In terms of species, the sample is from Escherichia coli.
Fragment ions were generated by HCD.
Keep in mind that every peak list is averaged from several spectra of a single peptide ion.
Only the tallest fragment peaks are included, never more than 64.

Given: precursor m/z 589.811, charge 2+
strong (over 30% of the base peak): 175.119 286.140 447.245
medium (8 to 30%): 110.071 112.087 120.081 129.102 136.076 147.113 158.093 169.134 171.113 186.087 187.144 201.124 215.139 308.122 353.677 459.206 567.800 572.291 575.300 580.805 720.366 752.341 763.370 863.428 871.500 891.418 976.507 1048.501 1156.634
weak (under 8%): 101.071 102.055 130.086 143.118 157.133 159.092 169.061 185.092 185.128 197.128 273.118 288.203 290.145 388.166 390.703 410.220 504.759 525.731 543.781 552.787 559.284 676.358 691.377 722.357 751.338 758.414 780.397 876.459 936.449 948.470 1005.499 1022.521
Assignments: 101.071 immonium Q; 112.087 immonium R-NH3; 143.118 a_2; 158.093 y_1-NH3; 171.113 b_2; 175.119 y_1; 273.118 int(SGQ); 286.140 int(PTS); 288.203 y_2; 308.122 b_3; 504.759 y_9 2+; 580.805 parent-H2O 2+; 758.414 y_7; 863.428 a_9; 871.500 y_8; 891.418 b_9; 1048.501 y_10-NH3
Peptide matches:
1. LGDLPTSGQIR and a sodium ion in place of a proton (+21.982 Da), position not fixed by the fragments	firm, 99%
Protein match: DNA-directed RNA polymerase subunit beta (rpoB, P0A8V2) | Protein's organism: Escherichia coli